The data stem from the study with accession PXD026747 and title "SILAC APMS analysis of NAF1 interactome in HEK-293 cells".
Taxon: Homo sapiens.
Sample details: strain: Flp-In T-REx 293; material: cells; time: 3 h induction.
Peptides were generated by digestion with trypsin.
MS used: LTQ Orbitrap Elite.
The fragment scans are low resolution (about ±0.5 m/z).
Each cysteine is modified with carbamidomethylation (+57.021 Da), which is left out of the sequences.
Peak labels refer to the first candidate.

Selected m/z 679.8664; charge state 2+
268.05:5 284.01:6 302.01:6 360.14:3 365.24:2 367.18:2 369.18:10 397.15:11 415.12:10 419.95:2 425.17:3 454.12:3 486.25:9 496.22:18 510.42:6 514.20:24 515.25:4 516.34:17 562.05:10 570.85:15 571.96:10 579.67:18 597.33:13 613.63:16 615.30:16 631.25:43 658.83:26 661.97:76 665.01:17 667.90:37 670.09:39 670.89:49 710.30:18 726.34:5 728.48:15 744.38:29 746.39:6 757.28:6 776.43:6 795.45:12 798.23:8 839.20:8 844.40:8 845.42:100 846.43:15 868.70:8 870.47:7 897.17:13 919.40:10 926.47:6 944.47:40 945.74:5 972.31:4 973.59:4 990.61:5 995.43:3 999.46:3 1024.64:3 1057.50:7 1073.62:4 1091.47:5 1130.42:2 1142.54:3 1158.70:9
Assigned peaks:
ion	m/z
y(2)	268.05
y(3)	369.18
y(4)	516.34
y(5)	631.25
y(6)	744.38
y(7)	845.42
y(8)	944.47
y(9)	1057.50
y(10)	1158.70
b(3)	302.01
b(4)	415.12
b(5)	514.20
b(6)	615.30
b(7)	728.48
b(9)	990.61
b(10)	1091.47
y(6)-H2O	726.34
y(8)-H2O	926.47
y(10)-H2O²⁺	570.85
b(3)-H2O	284.01
b(4)-H2O	397.15
b(5)-H2O	496.22
b(6)-H2O	597.33
b(7)-H2O	710.30
b(10)-H2O	1073.62
a(5)	486.25
prec-H2O²⁺	670.89
b(5) M+1	515.25
y(7) M+1	846.43
Possible identities:
- AETLVTLDFTSR(+6.02), probability 0.99
Chemical formula: C53[13C]6H97N15O21
Calculated monoisotopic mass: 1357.7185 Da
Precursor error: -0.2 ppm
Explained intensity: 57%
Bonds covered: 9 of 11
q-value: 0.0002
Protein: Lethal(2) giant larvae protein homolog 1 (LLGL1, Q15334)
Residues: 328-339
Measured neutral mass: 1357.718 Da